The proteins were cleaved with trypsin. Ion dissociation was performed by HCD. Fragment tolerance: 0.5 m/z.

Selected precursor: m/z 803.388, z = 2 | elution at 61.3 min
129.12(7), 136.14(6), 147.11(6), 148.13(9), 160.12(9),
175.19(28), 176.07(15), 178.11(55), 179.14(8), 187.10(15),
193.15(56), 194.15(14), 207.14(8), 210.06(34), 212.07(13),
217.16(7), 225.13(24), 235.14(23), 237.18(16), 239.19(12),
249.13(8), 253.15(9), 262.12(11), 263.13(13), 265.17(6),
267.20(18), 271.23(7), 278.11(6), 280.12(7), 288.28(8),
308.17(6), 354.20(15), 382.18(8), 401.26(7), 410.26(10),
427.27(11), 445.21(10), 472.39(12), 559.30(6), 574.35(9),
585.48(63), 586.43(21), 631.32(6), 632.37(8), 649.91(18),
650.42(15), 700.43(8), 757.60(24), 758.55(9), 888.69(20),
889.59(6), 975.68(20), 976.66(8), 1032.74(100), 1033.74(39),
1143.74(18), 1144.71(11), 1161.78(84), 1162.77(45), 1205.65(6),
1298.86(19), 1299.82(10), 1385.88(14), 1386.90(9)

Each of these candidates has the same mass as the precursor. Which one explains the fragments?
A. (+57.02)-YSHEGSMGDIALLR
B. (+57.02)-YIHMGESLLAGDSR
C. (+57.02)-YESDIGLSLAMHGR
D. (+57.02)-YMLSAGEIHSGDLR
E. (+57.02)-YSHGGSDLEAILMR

Option A.

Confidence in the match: highly likely, 85%
Fragment assignments: 136.14 immonium Y | 175.19 y1 | 193.15 a1 | 271.23 y2-NH3 | 288.28 y2 | 308.17 b2 | 427.27 b3-H2O | 445.21 b3 or y8^2+ | 472.39 y4 | 574.35 b4 | 585.48 y5 | 586.43 y5 isotope | 631.32 b5 | 649.91 y12^2+ | 700.43 b6-H2O | 757.60 y7 | 758.55 y7 isotope | 888.69 y8 | 889.59 y8 isotope | 975.68 y9 | 976.66 y9 isotope | 1032.74 y10 | 1033.74 y10 isotope | 1143.74 y11-H2O | 1161.78 y11 | 1162.77 y11 isotope | 1205.65 b11 | 1298.86 y12 | 1299.82 y12 isotope | 1385.88 y13 | 1386.90 y13 isotope